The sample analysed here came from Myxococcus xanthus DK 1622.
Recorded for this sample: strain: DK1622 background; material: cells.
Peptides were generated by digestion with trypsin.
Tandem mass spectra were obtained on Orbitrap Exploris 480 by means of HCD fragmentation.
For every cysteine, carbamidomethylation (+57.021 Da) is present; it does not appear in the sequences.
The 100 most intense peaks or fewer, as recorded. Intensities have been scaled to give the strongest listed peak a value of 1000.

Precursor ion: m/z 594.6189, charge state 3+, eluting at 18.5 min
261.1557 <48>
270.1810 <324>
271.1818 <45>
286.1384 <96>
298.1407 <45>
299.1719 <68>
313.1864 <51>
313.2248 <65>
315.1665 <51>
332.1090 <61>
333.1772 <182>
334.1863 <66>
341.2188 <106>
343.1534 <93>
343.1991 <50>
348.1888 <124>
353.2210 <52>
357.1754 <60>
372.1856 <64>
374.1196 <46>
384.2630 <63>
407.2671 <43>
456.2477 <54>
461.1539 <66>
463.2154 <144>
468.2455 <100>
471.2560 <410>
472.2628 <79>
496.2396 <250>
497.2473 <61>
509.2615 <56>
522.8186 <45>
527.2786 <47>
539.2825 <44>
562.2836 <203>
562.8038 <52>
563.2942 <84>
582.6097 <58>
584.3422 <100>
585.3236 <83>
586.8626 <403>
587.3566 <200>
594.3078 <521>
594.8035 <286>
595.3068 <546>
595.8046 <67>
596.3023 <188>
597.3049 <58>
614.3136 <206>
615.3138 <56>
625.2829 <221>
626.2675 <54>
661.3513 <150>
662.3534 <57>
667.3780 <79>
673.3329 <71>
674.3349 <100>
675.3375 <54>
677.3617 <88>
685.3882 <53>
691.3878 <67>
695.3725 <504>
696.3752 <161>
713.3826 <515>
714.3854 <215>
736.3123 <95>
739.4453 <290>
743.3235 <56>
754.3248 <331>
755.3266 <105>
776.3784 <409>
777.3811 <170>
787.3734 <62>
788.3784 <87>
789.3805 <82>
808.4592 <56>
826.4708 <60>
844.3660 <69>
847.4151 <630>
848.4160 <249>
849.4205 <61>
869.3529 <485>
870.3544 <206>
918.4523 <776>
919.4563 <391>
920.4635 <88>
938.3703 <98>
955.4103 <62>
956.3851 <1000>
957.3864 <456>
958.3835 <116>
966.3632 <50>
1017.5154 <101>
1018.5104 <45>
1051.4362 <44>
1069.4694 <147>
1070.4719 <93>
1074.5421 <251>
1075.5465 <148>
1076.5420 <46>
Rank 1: ELKDAGVLSDEEYN[Deamidated]AK 0.95
Precursor mass error: -1.0 ppm | Explained intensity: 44% | Bonds covered: 8 of 15 | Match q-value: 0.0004 | From protein: Antifreeze protein (MXAN_5582, Q1D0V2) | Location: 326-341 | Species: Myxococcus xanthus | Neutral mass: 1780.835 Da | Order not fixed by the main ion series: E1-G6, N14-K16
Ion assignments: int(GVL) 270.1810; int(GVL) isotope 271.1818; y3-H2O 315.1665; int(SDE) 332.1090; y3 333.1772; int(AGVL) 341.2188; b7-H2O^2 348.1888; b3-H2O 353.2210; int(KDAG) 372.1856; int(DEE) 374.1196; int(SDEE) 461.1539; b4-H2O 468.2455; y4 496.2396; y4 isotope 497.2473; b5-H2O 539.2825; b6-H2O 596.3023; b6-H2O isotope 597.3049; b6 614.3136; b6 isotope 615.3138; y5 625.2829; a7 685.3882; b7-H2O 695.3725; b7-H2O isotope 696.3752; b7 713.3826; b7 isotope 714.3854; y6-H2O 736.3123; y6 754.3248; y6 isotope 755.3266; b8-H2O 808.4592; b8 826.4708; y7 869.3529; y7 isotope 870.3544; y8-H2O 938.3703; y8 956.3851; y8 isotope 957.3864; y8 2nd isotope 958.3835; y9 1069.4694; y9 isotope 1070.4719